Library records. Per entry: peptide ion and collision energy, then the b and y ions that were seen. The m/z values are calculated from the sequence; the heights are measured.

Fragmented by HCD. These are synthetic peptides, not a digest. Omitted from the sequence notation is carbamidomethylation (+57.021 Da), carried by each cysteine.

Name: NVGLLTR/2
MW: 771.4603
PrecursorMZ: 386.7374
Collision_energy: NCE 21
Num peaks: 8
214.119 21 b2
271.140 3 b3
276.167 3 y2
329.716 3 y6++
389.251 7 y3
502.335 5 y4
559.356 100 y5
658.425 2 y6

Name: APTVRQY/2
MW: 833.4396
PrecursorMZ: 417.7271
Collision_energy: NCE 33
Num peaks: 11
169.097 9 b2
182.081 7 y1
270.145 3 b3
310.140 1 y2
382.208 37 y6++
466.241 13 y3
525.314 2 b5
565.309 30 y4
653.373 2 b6
666.357 100 y5
763.410 17 y6

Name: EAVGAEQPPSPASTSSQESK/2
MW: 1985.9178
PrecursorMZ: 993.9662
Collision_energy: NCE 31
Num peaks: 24
201.087 8 b2
234.145 3 y2
300.155 2 b3
357.177 7 b4
363.187 2 y3
428.214 7 b5
491.246 1 y4
511.243 3 y10++
557.257 7 b6
578.278 3 y5
603.286 2 y12++
651.812 30 y13++
665.310 5 y6
685.315 8 b7
766.358 3 y7
782.368 1 b8
853.390 6 y8
1021.480 19 y10
1108.512 7 y11
1205.564 18 y12
1302.617 100 y13
1430.676 1 y14
1559.718 2 y15
1687.777 1 y17